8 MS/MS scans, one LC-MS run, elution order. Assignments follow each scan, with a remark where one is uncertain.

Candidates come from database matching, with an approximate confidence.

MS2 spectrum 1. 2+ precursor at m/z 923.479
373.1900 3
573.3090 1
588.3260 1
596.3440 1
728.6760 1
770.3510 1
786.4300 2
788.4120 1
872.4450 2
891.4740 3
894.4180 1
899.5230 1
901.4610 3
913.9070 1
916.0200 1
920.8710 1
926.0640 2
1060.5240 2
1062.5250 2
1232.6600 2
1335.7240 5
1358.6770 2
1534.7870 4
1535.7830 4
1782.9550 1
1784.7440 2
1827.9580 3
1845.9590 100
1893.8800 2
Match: TPLSQSM(+15.99)SVLPTSKPEK (90%)
Peak identities:
373.1900 3 none
573.3090 1 none
588.3260 1 y5
596.3440 1 none
728.6760 1 none
770.3510 1 none
786.4300 2 y7
788.4120 1 none
872.4450 2 none
891.4740 3 none
894.4180 1 none
899.5230 1 y8
901.4610 3 none
913.9070 1 none
916.0200 1 none
920.8710 1 none
926.0640 2 none
1060.5240 2 b10
1062.5250 2 none
1232.6600 2 y11
1335.7240 5 none
1358.6770 2 none
1534.7870 4 y14
1535.7830 4 y14 M+1
1782.9550 1 none
1784.7440 2 none
1827.9580 3 none
1845.9590 100 precursor
1893.8800 2 none

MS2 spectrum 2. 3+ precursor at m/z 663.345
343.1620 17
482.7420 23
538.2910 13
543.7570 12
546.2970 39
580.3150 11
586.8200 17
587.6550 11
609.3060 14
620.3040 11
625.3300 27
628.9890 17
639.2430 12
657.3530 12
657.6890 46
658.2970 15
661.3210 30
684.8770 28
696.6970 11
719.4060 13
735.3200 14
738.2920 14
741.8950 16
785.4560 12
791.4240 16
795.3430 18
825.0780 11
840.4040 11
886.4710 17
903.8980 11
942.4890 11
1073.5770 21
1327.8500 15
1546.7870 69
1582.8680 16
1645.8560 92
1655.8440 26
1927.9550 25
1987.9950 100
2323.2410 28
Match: NDIVNM(+15.99)LVGNKIDKENR (90%)
Peak identities:
343.1620 17 b3
482.7420 23 none
538.2910 13 none
543.7570 12 none
546.2970 39 y4
580.3150 11 none
586.8200 17 y10^2+
587.6550 11 none
609.3060 14 none
620.3040 11 none
625.3300 27 y16^3+
628.9890 17 none
639.2430 12 none
657.3530 12 precursor-H2O^3+
657.6890 46 none
658.2970 15 none
661.3210 30 y5
684.8770 28 none
696.6970 11 none
719.4060 13 none
735.3200 14 none
738.2920 14 none
741.8950 16 none
785.4560 12 none
791.4240 16 none
795.3430 18 none
825.0780 11 none
840.4040 11 none
886.4710 17 none
903.8980 11 none
942.4890 11 none
1073.5770 21 y9
1327.8500 15 none
1546.7870 69 y13
1582.8680 16 none
1645.8560 92 y14
1655.8440 26 none
1927.9550 25 none
1987.9950 100 none
2323.2410 28 none

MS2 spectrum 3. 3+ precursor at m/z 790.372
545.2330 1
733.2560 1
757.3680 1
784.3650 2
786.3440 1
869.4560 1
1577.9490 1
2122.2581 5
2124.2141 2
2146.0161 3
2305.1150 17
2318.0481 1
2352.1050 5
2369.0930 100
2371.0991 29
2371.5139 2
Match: SHM(+15.99)M(+15.99)DVQGSTQDSAIKDFVLK (60%); or something else (40%)
Peak identities:
545.2330 1 none
733.2560 1 b6
757.3680 1 none
784.3650 2 precursor-H2O^3+
786.3440 1 none
869.4560 1 none
1577.9490 1 none
2122.2581 5 none
2124.2141 2 none
2146.0161 3 none
2305.1150 17 none
2318.0481 1 none
2352.1050 5 none
2369.0930 100 none
2371.0991 29 none
2371.5139 2 none

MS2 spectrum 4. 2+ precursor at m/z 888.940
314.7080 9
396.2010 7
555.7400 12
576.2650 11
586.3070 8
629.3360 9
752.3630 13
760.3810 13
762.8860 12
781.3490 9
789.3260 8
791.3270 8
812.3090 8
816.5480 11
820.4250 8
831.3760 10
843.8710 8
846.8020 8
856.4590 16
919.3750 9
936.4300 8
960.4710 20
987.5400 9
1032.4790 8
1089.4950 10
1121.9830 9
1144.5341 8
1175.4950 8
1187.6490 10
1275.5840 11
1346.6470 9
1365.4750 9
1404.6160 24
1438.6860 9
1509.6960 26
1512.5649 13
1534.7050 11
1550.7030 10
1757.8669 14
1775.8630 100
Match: LLGM(+15.99)GLSEAEAIGADSAR (90%)
Peak identities:
314.7080 9 none
396.2010 7 none
555.7400 12 none
576.2650 11 y6
586.3070 8 none
629.3360 9 none
752.3630 13 none
760.3810 13 y8
762.8860 12 none
781.3490 9 none
789.3260 8 none
791.3270 8 none
812.3090 8 none
816.5480 11 none
820.4250 8 none
831.3760 10 none
843.8710 8 none
846.8020 8 none
856.4590 16 none
919.3750 9 none
936.4300 8 none
960.4710 20 y10
987.5400 9 none
1032.4790 8 none
1089.4950 10 none
1121.9830 9 none
1144.5341 8 none
1175.4950 8 none
1187.6490 10 none
1275.5840 11 none
1346.6470 9 y14
1365.4750 9 none
1404.6160 24 none
1438.6860 9 none
1509.6960 26 none
1512.5649 13 none
1534.7050 11 none
1550.7030 10 y16
1757.8669 14 none
1775.8630 100 none

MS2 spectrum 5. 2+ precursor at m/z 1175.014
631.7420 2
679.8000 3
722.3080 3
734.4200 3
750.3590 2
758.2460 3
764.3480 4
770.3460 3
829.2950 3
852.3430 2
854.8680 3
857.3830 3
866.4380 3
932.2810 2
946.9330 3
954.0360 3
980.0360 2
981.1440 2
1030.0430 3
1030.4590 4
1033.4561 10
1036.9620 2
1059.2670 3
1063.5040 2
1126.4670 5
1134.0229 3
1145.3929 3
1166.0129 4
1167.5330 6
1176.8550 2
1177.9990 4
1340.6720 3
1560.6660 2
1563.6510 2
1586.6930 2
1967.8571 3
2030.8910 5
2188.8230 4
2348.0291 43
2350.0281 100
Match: YM(+15.99)VNFVSGSSDIPGDPNNEYK (60%); or something else (40%)
Peak identities:
631.7420 2 none
679.8000 3 none
722.3080 3 none
734.4200 3 none
750.3590 2 none
758.2460 3 none
764.3480 4 y6
770.3460 3 b6
829.2950 3 none
852.3430 2 none
854.8680 3 none
857.3830 3 b7
866.4380 3 none
932.2810 2 none
946.9330 3 none
954.0360 3 none
980.0360 2 none
981.1440 2 none
1030.0430 3 none
1030.4590 4 none
1033.4561 10 y9
1036.9620 2 none
1059.2670 3 none
1063.5040 2 none
1126.4670 5 none
1134.0229 3 none
1145.3929 3 none
1166.0129 4 precursor-H2O^2+
1167.5330 6 none
1176.8550 2 none
1177.9990 4 none
1340.6720 3 none
1560.6660 2 none
1563.6510 2 none
1586.6930 2 none
1967.8571 3 none
2030.8910 5 none
2188.8230 4 none
2348.0291 43 none
2350.0281 100 none

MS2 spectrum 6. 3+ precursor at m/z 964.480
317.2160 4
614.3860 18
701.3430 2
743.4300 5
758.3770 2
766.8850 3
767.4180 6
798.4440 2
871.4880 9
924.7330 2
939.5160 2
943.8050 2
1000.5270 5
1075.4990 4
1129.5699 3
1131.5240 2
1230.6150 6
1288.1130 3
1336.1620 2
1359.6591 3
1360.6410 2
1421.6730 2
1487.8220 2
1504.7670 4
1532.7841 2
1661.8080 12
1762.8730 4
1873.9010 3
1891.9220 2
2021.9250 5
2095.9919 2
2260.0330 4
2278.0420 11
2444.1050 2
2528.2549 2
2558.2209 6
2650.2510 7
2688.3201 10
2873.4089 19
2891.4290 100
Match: LKPNTPFAATSSM(+15.99)GLETEEQEPSIIGK (90%)
Peak identities:
317.2160 4 y3
614.3860 18 y6
701.3430 2 b14-H2O^2+
743.4300 5 y7
758.3770 2 b15-NH3^2+
766.8850 3 b15^2+
767.4180 6 none
798.4440 2 b7
871.4880 9 y8
924.7330 2 none
939.5160 2 none
943.8050 2 none
1000.5270 5 y9
1075.4990 4 none
1129.5699 3 y10
1131.5240 2 none
1230.6150 6 y11
1288.1130 3 b24^2+
1336.1620 2 b25-NH3^2+
1359.6591 3 y12
1360.6410 2 none
1421.6730 2 none
1487.8220 2 none
1504.7670 4 none
1532.7841 2 b15
1661.8080 12 b16
1762.8730 4 b17
1873.9010 3 b18-H2O
1891.9220 2 b18
2021.9250 5 none
2095.9919 2 none
2260.0330 4 b21-H2O
2278.0420 11 b21
2444.1050 2 b23-H2O
2528.2549 2 none
2558.2209 6 b24-NH3
2650.2510 7 y25
2688.3201 10 b25
2873.4089 19 none
2891.4290 100 precursor

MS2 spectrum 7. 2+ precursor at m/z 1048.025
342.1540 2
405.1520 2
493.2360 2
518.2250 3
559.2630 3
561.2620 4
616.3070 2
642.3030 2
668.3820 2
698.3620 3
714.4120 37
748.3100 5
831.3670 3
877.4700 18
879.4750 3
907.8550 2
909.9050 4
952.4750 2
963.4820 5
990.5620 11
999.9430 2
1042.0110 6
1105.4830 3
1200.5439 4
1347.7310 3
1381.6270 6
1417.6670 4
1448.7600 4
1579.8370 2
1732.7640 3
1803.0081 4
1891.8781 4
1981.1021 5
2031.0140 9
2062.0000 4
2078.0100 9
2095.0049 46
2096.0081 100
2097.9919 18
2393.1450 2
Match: M(+15.99)GEAIETTQQLYPSLLER (90%)
Peak identities:
342.1540 2 none
405.1520 2 none
493.2360 2 none
518.2250 3 b5
559.2630 3 none
561.2620 4 none
616.3070 2 none
642.3030 2 none
668.3820 2 none
698.3620 3 none
714.4120 37 y6
748.3100 5 b7
831.3670 3 b8-H2O
877.4700 18 y7
879.4750 3 none
907.8550 2 none
909.9050 4 none
952.4750 2 none
963.4820 5 none
990.5620 11 y8
999.9430 2 none
1042.0110 6 none
1105.4830 3 b10
1200.5439 4 b11-H2O
1347.7310 3 y11
1381.6270 6 b12
1417.6670 4 none
1448.7600 4 y12
1579.8370 2 none
1732.7640 3 none
1803.0081 4 none
1891.8781 4 none
1981.1021 5 none
2031.0140 9 none
2062.0000 4 none
2078.0100 9 none
2095.0049 46 none
2096.0081 100 none
2097.9919 18 none
2393.1450 2 none

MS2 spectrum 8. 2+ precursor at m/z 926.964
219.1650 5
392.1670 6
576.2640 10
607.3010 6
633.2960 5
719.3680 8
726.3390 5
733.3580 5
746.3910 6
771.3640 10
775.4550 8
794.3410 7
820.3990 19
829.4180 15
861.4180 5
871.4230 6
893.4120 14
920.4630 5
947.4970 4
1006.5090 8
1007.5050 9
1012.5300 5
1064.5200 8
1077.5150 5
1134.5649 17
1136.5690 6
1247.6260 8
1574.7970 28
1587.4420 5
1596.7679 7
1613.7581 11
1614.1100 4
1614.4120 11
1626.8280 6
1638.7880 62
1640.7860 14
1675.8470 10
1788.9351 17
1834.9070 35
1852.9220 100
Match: LTPFM(+15.99)LGALVAM(+15.99)YEHK (90%)
Peak identities:
219.1650 5 none
392.1670 6 none
576.2640 10 y4
607.3010 6 none
633.2960 5 PFM(+15.99)LGA internal
719.3680 8 b6
726.3390 5 none
733.3580 5 none
746.3910 6 none
771.3640 10 y13^2+
775.4550 8 none
794.3410 7 y6
820.3990 19 none
829.4180 15 b8-H2O
861.4180 5 y15-H2O^2+
871.4230 6 none
893.4120 14 y7
920.4630 5 none
947.4970 4 none
1006.5090 8 y8
1007.5050 9 y8 M+1
1012.5300 5 none
1064.5200 8 none
1077.5150 5 y9
1134.5649 17 y10
1136.5690 6 none
1247.6260 8 y11
1574.7970 28 y14-CH4SO
1587.4420 5 none
1596.7679 7 none
1613.7581 11 none
1614.1100 4 none
1614.4120 11 none
1626.8280 6 none
1638.7880 62 y14
1640.7860 14 none
1675.8470 10 none
1788.9351 17 none
1834.9070 35 none
1852.9220 100 precursor

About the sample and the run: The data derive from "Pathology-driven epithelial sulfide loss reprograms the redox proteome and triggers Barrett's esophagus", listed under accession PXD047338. Species of origin: Homo sapiens. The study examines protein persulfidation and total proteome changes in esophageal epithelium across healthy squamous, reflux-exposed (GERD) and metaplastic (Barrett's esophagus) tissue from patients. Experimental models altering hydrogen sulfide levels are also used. The sample: material: esophageal biopsy. enzyme=trypsin. MS/MS acquired on timsTOF Pro 2.